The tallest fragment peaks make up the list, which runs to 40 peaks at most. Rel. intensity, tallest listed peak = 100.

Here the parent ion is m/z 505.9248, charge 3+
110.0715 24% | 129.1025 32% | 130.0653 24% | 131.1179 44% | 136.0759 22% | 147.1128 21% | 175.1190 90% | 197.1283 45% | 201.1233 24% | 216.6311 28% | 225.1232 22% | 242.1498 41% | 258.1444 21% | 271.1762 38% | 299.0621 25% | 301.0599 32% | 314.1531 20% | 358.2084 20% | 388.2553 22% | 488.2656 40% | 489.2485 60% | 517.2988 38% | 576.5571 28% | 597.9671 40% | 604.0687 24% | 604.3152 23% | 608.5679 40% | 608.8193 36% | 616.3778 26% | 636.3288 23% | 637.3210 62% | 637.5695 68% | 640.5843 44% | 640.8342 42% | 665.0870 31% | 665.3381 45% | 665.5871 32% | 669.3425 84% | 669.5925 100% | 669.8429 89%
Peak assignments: y1 147.11, y3 388.26, y4 517.30, y5 616.38, y1-H2O 129.10, y2-NH3 258.14, imm(H) 110.07, imm(Y) 136.08
Sequences that fit:
- NGIHYWEVELQK	90%
Chemical formula: C70H102N18O20; Precursor mass error: +0.5 ppm; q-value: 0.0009; Protein: E3 ubiquitin/ISG15 ligase TRIM25 (Trim25, Q61510); Location: 514-525

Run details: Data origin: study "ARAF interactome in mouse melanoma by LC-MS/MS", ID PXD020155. Taxon: Mus musculus. Experimental condition: strain: NRAS-mutated mouse melanoma cells; material: cultured melanoma cells; medium: HAM F-12 with 10% fetal bovine serum; extract: anti-ARAF immunoprecipitation, on-bead tryptic digest. The sample was digested using trypsin. Mass spectrometer: Q Exactive HF-X. Fragmentation method: HCD.